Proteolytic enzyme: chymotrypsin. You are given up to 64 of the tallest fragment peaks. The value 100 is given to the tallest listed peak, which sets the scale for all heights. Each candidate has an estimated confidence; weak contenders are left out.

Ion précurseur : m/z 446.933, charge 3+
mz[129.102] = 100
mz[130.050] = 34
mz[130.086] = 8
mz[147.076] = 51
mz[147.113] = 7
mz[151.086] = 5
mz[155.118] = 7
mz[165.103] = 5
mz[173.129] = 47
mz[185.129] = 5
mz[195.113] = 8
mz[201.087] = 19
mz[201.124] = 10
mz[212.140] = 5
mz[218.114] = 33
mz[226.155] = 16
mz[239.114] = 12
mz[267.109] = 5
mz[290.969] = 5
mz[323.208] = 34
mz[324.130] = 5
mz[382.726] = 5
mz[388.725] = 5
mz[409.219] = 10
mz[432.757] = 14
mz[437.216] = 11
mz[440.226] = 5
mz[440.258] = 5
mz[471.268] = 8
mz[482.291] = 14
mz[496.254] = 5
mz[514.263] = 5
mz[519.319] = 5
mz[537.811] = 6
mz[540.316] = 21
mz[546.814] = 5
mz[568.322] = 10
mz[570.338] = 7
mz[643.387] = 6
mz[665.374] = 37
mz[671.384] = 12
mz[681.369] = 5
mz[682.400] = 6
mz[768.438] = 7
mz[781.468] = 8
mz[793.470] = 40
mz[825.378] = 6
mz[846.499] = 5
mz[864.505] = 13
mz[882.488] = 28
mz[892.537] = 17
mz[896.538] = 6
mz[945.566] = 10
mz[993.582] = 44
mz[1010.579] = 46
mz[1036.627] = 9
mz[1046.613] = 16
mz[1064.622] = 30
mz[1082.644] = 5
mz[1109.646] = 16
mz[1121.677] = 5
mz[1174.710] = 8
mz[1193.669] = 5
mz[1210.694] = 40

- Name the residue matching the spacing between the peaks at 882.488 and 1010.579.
  The distance between the peaks is 128.091, which fits the residue mass of lysine (K), 128.095.

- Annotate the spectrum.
  147.08  y1+
218.11  y2+
540.32  y5+
882.49  y8+
1010.58  y9+
1109.65  y10+
1210.69  y11+
896.54  b8+
993.58  b9+
1121.68  b10+
130.05  y1-NH3+
201.09  y2-NH3+
546.81  y10-NH3++
1193.67  y11-NH3+
212.14  b2-H2O+
781.47  b7-H2O+
440.26  b8-NH3++
1174.71  b11-H2O+
323.21  int. PPK
440.23  int. GREP
471.27  int. KGRE

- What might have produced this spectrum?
  KTVKGREPPKAQ
Estimated probability: 99%
Alternative assignments: none

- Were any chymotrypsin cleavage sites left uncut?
  Missed sites: 0.

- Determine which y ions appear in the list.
  y1, y2, y5, y8, y9, y10 and y11.

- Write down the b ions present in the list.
  b8, b9 and b10.

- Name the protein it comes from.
  Cytochrome c domain-containing protein (cyc-1, Q18853), residues 274 to 285.